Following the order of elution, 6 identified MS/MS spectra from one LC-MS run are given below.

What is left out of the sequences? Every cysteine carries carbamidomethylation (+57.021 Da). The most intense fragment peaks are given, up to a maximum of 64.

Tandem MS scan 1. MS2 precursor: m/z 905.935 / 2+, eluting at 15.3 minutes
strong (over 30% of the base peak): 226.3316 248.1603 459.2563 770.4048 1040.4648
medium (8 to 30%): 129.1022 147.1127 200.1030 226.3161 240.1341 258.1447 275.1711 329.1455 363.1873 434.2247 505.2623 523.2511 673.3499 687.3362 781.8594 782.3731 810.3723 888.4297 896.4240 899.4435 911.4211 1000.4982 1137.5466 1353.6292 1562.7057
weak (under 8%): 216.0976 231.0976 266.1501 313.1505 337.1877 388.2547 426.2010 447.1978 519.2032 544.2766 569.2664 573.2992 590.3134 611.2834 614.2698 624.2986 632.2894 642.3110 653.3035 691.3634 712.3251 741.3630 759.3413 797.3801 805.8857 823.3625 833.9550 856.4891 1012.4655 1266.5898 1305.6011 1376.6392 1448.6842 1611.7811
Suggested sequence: AQEKSEHTEPPAAADTK isolated at M+1 (0.99)
Ion assignments:
- y1, 147.1127
- y2, 248.1603
- y3, 363.1873
- y4, 434.2247
- y5, 505.2623
- y7, 673.3499
- y8, 770.4048
- y9, 899.4435
- y10, 1000.4982
- y11, 1137.5466
- y12, 1266.5898
- y13, 1353.6292
- y14++, 741.3630
- y15++, 805.8857
- b2, 200.1030
- b3, 329.1455
- b5, 544.2766
- b7, 810.3723
- b8, 911.4211
- b9, 1040.4648
- b10++, 569.2664
- b12, 1305.6011
- b12++, 653.3035
- b13, 1376.6392
- b15, 1562.7057
- b15++, 781.8594
- y1-H2O, 129.1022
- y15-NH3++, 797.3801
- a7, 782.3731
- a9, 1012.4655
- parent-H2O++, 896.4240
- internal TE, 231.0976
- internal PAA, 240.1341
- internal EK, 258.1447
- internal PPA, 266.1501
- internal PPAA, 337.1877
- internal PAAAD, 426.2010
- internal PPAAAD, 523.2511

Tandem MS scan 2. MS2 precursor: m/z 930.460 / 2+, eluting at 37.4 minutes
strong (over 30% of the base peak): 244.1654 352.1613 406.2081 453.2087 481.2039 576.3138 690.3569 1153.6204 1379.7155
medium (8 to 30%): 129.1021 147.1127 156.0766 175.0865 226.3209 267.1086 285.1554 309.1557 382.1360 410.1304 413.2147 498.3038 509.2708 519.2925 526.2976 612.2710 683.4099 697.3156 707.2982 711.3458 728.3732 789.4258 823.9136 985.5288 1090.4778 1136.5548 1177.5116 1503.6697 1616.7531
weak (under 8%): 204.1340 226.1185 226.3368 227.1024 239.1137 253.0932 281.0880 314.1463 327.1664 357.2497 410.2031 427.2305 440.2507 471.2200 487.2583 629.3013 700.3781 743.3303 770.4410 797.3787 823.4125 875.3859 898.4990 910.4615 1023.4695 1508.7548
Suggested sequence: VN[+0.9840]HEPEPASGASPGATIPK (0.95)
Ion assignments:
- y1, 147.1127
- y2, 244.1654
- y3, 357.2497
- y7, 683.4099
- y8, 770.4410
- y10, 898.4990
- y11, 985.5288
- y13, 1153.6204
- y15, 1379.7155
- y15++, 690.3569
- y16, 1508.7548
- y17++, 823.4125
- b3, 352.1613
- b4, 481.2039
- b6, 707.2982
- b8, 875.3859
- b11, 1090.4778
- b12, 1177.5116
- b16, 1503.6697
- b17, 1616.7531
- y1-H2O, 129.1021
- b16-H2O++, 743.3303
- a4, 453.2087
- internal PGA, 226.1185
- internal EP, 227.1024
- internal HE-CO, 239.1137
- internal N[+0.9840]H, 253.0932
- internal HE, 267.1086
- internal PGAT, 327.1664
- internal N[+0.9840]HE, 382.1360
- internal PGATI, 440.2507
- internal PASGAS, 471.2200
- y17++ M+1, 823.9136

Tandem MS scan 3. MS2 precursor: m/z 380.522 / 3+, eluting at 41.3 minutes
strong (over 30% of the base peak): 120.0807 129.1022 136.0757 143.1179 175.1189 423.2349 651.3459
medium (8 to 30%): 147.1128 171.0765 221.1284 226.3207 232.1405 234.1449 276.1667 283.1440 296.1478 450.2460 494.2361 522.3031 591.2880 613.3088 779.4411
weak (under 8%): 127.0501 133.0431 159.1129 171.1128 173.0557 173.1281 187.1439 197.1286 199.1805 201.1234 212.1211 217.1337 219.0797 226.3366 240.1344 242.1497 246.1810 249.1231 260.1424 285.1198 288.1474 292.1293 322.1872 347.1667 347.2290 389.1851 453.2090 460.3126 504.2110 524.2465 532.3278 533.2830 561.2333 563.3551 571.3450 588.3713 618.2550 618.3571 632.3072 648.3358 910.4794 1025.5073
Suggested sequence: GGN[+0.9840]MKEVFTR (0.95)
Ion assignments:
- y1, 175.1189
- y2, 276.1667
- y3, 423.2349
- y3++, 212.1211
- y4, 522.3031
- y5, 651.3459
- y6, 779.4411
- y7, 910.4794
- y8, 1025.5073
- b6, 618.2550
- internal MKE, 389.1851
- internal N[+0.9840]MKE, 504.2110
- F immonium, 120.0807

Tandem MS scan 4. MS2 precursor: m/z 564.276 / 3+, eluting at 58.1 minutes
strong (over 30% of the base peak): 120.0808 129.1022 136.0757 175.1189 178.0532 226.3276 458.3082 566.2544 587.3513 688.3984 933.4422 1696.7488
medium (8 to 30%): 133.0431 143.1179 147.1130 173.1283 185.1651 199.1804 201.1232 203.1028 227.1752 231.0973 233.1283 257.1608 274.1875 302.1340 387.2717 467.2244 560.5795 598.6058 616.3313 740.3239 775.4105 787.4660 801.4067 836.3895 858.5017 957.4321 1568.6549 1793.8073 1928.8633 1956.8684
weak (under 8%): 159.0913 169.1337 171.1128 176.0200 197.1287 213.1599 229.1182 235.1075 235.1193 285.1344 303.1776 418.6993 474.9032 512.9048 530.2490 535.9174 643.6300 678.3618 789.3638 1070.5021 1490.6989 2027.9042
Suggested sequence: LSLCFHPPGYSEQR (0.90)
Ion assignments:
- y1, 175.1189
- y2, 303.1776
- y7, 836.3895
- y7++, 418.6993
- y8, 933.4422
- y8++, 467.2244
- y9, 1070.5021
- y13++, 789.3638
- b2, 201.1232
- a2, 173.1283
- F immonium, 120.0808
- C(cam) immonium, 133.0431
- Y immonium, 136.0757

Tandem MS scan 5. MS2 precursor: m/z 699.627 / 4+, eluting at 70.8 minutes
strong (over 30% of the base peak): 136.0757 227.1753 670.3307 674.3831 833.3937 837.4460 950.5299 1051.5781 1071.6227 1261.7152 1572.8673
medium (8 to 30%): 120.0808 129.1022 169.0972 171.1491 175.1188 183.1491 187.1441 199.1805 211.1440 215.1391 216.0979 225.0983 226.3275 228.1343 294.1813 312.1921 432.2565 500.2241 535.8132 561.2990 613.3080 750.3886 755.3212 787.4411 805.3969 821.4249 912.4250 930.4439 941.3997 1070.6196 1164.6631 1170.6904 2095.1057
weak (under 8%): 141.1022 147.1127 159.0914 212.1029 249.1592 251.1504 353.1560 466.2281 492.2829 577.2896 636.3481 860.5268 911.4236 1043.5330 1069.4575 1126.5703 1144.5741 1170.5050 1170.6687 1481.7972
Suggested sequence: HLVTGQNANSTVPAVQNLLFLCGGRK isolated at M+1 (0.90)
Ion assignments:
- y1, 147.1127
- y5, 577.2896
- y7, 837.4460
- y8, 950.5299
- y14, 1572.8673
- b2, 251.1504
- b6, 636.3481
- b7, 750.3886
- b8, 821.4249
- y1-H2O, 129.1022
- F immonium, 120.0808

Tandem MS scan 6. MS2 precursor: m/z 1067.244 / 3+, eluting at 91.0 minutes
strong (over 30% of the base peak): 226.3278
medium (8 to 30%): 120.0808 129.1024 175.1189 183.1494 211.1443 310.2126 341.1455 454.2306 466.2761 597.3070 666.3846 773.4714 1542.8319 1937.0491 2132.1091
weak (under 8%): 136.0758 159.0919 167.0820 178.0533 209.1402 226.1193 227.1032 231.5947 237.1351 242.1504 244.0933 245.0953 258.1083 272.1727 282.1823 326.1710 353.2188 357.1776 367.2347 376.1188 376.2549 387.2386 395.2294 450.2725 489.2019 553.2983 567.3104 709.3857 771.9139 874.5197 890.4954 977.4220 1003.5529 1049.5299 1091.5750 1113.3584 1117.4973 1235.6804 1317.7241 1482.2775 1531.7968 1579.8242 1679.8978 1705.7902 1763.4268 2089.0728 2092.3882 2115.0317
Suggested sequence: LQDPLVPIAAPM[+15.9949]PPSIPQSNLETPPLPPPR isolated at M+1 (0.85)
Ion assignments:
- y1, 175.1189
- y2, 272.1727
- y4, 466.2761
- y7, 773.4714
- y7++, 387.2386
- y8, 874.5197
- y9, 1003.5529
- y12, 1317.7241
- y14, 1542.8319
- y14++, 771.9139
- y18, 1937.0491
- b2, 242.1504
- b3, 357.1776
- b4, 454.2306
- b5, 567.3104
- b6, 666.3846
- internal PIA, 282.1823
- internal PLV, 310.2126
- internal DPL, 326.1710
- internal QDP, 341.1455
- internal PIAA, 353.2188
- internal PPSI, 395.2294
- internal PIAAP, 450.2725
- internal PIAAPM[+15.9949], 597.3070

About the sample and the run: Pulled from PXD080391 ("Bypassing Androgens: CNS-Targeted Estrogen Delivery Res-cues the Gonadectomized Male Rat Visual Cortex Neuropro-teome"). The sample under study is from Rattus norvegicus. The study asks how androgen deprivation by orchiectomy changes the visual cortex proteome of male Brown Norway rats. It also tests whether brain-targeted estradiol delivery from DHED prodrug eye drops reverses these changes. The discovery comparison is intact (naive) versus orchiectomized rats, n=5 each; a second set compares orchiectomized rats given DHED or vehicle eye drops for 21 days. Experimental condition: strain: Brown Norway; material: visual cortex; treatment: orchiectomy. The protein sample was treated with trypsin for digestion. For these measurements the instrument was Orbitrap Exploris 480.